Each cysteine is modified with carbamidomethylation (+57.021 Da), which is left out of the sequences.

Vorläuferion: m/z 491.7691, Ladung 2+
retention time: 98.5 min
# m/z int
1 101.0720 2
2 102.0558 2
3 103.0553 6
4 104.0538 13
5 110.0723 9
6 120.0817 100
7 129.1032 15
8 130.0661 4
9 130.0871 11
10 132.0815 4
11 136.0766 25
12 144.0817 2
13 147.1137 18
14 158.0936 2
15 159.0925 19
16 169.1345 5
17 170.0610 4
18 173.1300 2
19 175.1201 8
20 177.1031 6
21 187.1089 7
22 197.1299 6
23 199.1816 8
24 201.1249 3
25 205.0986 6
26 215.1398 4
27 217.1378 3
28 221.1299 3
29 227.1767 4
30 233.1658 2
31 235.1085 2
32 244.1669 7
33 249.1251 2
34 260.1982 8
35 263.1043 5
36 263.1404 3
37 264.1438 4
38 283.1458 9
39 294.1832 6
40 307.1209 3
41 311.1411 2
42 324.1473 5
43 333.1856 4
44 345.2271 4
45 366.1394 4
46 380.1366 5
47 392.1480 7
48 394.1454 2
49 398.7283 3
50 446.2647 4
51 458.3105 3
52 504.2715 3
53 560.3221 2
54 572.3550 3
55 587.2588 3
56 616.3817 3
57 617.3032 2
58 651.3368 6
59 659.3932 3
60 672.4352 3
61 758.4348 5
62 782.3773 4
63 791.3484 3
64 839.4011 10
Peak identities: y1 (147.1137); y4 (560.3221); y5 (659.3932); y6++ (398.7283); b2 (324.1473); y1-H2O (129.1032); y1-NH3 (130.0871); imm. H (110.0723); imm. W (159.0925)
Peptide: WHVINWK
P(correct): 0.80
Alternatives: something unlisted (prob. 0.20)

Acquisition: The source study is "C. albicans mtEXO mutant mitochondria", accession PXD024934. Material from Candida albicans was analysed. Recorded for this sample: material: isolated mitochondria; extract: FASP trypsin digest. The peptides result from digestion with trypsin. Instrument = LTQ Orbitrap Elite; fragmentation = HCD.